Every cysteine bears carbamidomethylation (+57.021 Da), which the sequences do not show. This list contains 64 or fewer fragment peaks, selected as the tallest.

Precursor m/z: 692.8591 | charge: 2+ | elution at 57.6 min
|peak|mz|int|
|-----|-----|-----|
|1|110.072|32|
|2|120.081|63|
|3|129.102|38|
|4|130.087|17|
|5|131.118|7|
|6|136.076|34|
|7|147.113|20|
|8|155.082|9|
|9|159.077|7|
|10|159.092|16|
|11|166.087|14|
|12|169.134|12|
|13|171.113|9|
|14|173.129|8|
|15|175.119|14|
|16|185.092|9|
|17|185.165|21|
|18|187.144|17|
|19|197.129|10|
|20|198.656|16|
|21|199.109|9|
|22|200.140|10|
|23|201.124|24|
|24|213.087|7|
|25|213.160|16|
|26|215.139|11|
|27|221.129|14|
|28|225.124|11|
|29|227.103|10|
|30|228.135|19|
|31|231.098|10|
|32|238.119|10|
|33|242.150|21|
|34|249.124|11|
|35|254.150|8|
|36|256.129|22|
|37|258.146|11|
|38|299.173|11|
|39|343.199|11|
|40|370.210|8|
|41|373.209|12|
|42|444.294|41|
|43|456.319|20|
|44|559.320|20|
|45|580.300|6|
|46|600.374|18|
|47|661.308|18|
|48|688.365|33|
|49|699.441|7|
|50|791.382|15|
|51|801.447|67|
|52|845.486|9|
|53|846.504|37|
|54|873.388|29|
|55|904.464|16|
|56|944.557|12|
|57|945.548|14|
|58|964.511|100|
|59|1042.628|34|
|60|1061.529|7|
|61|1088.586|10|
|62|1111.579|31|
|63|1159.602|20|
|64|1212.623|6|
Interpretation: ATTFYLEN[+0.9840]GLVR
P(correct): 0.99
Mods: deamidation on N8
Calculated mass: 1383.7034 Da
Backbone bonds with an ion: 8 of 11
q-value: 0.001
Observed mass: 1383.704 Da
Peak assignments:
ion	m/z
immonium F	120.081
immonium Y	136.076
b2-H2O	155.082
y1	175.119
b3-H2O	256.129
y4	444.294
y5	559.320
y6	688.365
y7	801.447
y8	964.511
y9	1111.579
y10	1212.623

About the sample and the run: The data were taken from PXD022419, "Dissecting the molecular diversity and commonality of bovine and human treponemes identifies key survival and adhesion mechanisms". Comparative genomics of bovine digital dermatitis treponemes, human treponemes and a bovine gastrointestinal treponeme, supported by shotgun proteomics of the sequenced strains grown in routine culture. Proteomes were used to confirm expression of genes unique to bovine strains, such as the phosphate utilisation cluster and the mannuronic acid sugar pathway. The sample: organism: Treponema phagedenis; material: cell pellet. The peptides come from proteins digested with trypsin. Mass spectrometer: Q Exactive.